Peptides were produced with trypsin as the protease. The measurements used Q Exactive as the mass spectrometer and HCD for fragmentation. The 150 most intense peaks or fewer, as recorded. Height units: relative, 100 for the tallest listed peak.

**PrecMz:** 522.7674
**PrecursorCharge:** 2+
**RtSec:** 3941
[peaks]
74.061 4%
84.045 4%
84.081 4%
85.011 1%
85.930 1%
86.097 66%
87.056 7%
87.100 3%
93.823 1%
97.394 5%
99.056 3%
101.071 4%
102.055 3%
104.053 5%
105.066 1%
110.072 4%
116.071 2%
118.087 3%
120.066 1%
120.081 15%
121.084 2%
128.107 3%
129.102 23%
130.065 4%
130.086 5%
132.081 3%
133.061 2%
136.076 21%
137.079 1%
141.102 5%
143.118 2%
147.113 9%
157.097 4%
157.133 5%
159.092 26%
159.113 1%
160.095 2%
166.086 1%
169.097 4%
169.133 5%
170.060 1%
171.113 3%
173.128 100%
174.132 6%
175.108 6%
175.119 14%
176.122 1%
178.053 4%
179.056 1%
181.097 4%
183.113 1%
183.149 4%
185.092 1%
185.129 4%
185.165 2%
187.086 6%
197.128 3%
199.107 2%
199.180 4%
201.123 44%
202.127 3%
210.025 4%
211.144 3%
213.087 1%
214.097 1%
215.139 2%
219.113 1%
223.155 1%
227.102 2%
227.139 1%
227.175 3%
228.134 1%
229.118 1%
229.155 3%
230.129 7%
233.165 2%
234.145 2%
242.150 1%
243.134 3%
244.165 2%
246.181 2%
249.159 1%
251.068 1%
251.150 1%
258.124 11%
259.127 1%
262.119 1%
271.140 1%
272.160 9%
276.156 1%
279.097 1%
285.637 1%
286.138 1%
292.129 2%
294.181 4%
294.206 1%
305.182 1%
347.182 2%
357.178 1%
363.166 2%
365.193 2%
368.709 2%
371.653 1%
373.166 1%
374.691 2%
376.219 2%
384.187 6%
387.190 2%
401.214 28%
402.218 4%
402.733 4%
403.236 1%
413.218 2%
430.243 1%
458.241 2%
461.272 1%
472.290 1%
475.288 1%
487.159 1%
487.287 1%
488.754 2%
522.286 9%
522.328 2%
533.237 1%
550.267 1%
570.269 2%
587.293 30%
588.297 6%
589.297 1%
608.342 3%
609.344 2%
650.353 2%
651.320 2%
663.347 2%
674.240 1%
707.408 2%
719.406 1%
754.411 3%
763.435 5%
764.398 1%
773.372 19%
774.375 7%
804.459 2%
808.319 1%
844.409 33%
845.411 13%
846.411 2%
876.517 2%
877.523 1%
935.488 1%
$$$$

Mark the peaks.
y1 = 175.119, y3 = 401.214, y4 = 587.293, y5 = 773.372, y5^2 = 387.190, y6 = 844.409, b2 = 201.123, b3 = 272.160, b4 = 458.241, y3-17 = 384.187, y4-17 = 570.269, y4-17^2 = 285.637, b2-18 = 183.113, a2 = 173.128, a3 = 244.165, a4 = 430.243, internal-IA-28 = 157.133, internal-IA = 185.129, internal-PE-28 = 199.107, internal-PE = 227.102, internal-AW-28 = 230.129, internal-AW = 258.124, internal-WW = 373.166, E-18 immonium = 84.045, L/I immonium = 86.097, E immonium = 102.055, W immonium = 159.092, L/I immonium iso1 = 87.100, W immonium iso1 = 160.095, a2 iso1 = 174.132, y1 iso1 = 176.122, b2 iso1 = 202.127, internal-AW iso1 = 259.127, y3 iso1 = 402.218, y4 iso1 = 588.297, y4 iso2 = 589.297, y5 iso1 = 774.375, y6 iso1 = 845.411, y6 iso2 = 846.411

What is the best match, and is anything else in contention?
SIAWWPER, fairly high, 95%